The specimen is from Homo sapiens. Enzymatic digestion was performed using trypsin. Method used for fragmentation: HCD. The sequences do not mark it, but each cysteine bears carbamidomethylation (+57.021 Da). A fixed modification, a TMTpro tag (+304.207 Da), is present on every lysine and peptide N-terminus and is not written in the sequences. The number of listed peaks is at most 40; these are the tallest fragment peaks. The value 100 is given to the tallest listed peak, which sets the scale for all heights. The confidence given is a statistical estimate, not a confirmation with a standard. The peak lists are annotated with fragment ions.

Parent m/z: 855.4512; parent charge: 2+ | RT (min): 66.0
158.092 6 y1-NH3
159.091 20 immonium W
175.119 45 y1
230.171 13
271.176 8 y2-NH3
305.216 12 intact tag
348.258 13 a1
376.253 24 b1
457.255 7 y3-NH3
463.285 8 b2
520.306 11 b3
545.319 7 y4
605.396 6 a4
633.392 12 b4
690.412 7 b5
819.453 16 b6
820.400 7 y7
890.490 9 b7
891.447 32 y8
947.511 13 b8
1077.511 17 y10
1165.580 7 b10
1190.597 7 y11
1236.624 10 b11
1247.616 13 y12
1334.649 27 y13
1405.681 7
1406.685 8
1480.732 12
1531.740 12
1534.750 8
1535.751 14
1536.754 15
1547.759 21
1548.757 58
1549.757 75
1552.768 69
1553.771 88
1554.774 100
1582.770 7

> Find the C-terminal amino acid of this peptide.
The residue is arginine (R).

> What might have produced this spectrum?
ASGLGEAGMSAWLR [very strong, 99%]

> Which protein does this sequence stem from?
Phosphatidylinositol 3,4,5-trisphosphate 5-phosphatase 2 (INPPL1, O15357), residues 1193 to 1206.

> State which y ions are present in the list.
y1, y4, y7, y8, y10, y11, y12 and y13.

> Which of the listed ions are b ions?
b1, b2, b3, b4, b5, b6, b7, b8, b10 and b11.